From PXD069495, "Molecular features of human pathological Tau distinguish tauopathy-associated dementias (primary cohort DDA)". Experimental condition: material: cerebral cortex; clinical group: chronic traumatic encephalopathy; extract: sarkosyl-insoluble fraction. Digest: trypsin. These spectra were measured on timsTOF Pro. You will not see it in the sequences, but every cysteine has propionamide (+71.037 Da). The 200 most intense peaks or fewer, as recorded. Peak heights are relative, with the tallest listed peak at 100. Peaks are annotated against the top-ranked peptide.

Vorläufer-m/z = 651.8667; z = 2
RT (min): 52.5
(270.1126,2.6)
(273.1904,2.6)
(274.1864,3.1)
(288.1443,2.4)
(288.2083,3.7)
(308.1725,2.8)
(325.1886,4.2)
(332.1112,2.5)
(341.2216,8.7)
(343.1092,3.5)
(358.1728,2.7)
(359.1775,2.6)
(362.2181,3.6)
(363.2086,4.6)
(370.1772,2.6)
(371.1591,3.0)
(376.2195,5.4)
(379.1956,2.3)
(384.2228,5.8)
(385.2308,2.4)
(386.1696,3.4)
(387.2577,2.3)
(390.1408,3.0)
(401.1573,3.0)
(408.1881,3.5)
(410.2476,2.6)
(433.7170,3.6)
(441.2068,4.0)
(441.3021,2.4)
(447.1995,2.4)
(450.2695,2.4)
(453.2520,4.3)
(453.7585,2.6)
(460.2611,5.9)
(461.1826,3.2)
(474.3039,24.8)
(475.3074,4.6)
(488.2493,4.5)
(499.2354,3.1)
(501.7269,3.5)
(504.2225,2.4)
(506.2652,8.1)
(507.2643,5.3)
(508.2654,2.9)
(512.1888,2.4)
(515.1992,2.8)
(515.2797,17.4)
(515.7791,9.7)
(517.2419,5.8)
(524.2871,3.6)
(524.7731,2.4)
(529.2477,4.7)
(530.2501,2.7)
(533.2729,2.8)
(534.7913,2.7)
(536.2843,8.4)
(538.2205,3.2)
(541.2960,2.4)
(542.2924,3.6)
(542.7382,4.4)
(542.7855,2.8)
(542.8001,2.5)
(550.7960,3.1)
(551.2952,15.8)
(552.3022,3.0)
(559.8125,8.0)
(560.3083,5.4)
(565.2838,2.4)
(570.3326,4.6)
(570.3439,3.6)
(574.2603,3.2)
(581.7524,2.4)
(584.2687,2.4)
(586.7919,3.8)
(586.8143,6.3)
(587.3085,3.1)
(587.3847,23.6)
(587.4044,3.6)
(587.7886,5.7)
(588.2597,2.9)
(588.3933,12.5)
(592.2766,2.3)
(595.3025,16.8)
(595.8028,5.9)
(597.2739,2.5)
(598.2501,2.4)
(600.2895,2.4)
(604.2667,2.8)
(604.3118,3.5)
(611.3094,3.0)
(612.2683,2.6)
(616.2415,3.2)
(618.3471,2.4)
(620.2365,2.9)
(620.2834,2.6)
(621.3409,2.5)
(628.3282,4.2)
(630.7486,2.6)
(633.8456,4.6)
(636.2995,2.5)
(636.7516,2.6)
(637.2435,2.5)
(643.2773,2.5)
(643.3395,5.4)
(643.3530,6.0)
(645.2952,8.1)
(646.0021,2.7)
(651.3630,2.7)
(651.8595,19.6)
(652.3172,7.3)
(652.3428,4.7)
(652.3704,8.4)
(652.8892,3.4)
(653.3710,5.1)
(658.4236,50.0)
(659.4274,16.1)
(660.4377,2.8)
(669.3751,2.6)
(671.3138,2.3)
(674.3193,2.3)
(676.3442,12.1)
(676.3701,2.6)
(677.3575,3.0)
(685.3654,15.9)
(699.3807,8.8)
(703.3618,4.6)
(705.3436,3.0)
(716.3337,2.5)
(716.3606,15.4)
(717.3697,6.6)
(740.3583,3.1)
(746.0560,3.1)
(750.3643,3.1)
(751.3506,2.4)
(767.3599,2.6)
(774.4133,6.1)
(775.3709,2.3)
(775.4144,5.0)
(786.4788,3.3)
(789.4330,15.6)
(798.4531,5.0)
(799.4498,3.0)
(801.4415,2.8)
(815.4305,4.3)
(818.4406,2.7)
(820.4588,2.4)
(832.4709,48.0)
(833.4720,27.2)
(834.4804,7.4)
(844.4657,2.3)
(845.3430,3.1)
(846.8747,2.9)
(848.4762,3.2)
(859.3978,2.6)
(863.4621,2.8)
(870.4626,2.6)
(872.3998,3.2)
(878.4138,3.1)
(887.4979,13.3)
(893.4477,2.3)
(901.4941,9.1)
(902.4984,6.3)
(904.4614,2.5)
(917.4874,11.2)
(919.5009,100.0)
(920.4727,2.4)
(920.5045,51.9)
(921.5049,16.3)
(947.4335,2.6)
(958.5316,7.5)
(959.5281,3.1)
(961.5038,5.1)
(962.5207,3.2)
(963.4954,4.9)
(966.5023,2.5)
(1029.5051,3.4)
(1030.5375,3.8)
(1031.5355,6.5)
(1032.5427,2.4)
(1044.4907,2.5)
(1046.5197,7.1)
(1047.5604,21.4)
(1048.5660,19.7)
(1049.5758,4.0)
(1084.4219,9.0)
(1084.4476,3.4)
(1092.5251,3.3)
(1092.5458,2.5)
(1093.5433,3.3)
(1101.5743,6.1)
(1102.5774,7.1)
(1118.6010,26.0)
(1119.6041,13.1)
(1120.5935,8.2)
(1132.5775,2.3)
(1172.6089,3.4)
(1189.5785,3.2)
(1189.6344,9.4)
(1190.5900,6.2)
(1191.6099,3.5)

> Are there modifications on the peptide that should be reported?
No, none.

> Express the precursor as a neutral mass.
Neutral mass: 1301.719 Da; formula: (m/z − 1.00728) × 2.

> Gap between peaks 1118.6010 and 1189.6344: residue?
The step is 71.0334; alanine (A) has residue mass 71.0371 and matches it.

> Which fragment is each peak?
y2 +VR = 274.1864, y4 +SL = 474.3039, y5 +L = 587.3847, y6 +A = 658.4236, y7 +C = 832.4709, y8 +S = 919.5009, y8(2+) = 460.2611, y9 +Q = 1047.5604, y9(2+) = 524.2871, y10 +A = 1118.6010, y11 +A = 1189.6344, b4 = 384.2228, b6 +SC = 645.2952, b7 +A = 716.3337, y7-17 = 815.4305, y8-18 = 901.4941, y9-17 = 1030.5375, y9-18(2+) = 515.2797, y10-17 = 1101.5743, y10-18(2+) = 550.7960, y10-17(2+) = 551.2952, y11-17 = 1172.6089, y11-17(2+) = 586.8143, b5-18 = 453.2520, precursor-17(2+) = 643.3530, precursor(2+) = 651.8595, int(AAQS) = 358.1728, int(CAL) = 359.1775, int(QSC) = 390.1408, int(AQSC) = 461.1826, y4+i = 475.3074, y9-18(2+)+i = 515.7791, y6+i = 659.4274, y7+i = 833.4720, y7+2i = 834.4804, y8-18+i = 902.4984, y8+i = 920.5045, y8+2i = 921.5049, y9+i = 1048.5660, y9+2i = 1049.5758, y10-17+i = 1102.5774, y10+i = 1119.6041

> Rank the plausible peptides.
LAAQSCALSLVR - 99%
Probably co-isolated: GLCAIAQAESLR, 2+, precursor 651.85. Ions: y7 = 774.4133, y8 = 887.4979, y9 = 958.5316, y10 = 1132.5775